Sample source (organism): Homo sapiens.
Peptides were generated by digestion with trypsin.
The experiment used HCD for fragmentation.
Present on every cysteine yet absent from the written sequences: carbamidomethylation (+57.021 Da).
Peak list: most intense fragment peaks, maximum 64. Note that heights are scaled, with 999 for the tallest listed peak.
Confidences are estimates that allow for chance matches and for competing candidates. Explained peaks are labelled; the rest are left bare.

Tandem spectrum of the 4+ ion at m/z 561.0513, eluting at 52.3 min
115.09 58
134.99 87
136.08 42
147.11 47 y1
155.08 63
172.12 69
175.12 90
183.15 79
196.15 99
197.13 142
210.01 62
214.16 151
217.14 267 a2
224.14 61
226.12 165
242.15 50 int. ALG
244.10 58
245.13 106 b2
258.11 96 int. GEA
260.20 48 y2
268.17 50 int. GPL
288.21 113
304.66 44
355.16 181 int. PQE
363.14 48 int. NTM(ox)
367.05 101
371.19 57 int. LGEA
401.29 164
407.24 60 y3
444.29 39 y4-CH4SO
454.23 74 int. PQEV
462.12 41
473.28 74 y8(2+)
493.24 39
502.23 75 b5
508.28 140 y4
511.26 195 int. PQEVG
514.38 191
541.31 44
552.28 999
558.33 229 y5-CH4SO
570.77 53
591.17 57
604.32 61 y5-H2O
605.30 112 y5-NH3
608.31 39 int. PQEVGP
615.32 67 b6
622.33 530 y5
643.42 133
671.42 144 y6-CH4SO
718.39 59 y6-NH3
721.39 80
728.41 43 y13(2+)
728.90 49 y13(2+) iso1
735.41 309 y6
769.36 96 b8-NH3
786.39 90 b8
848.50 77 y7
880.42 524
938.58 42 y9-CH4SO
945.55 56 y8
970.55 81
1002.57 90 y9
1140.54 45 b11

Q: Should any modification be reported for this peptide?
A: Yes. Modification list: oxidation on M19.

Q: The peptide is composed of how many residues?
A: The peptide is 21 residues long.

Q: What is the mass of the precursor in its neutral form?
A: It is 2240.176 Da, since (m/z − 1.00728) × 4 gives that value.

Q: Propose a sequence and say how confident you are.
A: MLGEALGNPQEVGPLLNTM(ox)IK
Probability correct: 99%
Next best: n/a

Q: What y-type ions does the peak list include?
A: y1, y2, y3, y4, y5, y6, y7, y8, y9 and y13.

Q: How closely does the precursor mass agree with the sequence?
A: Against the calculated m/z of 561.0459, the error is +9.6 ppm.

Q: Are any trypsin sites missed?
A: It has none.

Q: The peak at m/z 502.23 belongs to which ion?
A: The ion b5 gives the peak at m/z 502.23; it corresponds to the first 5 residues (MLGEA), charge 1+.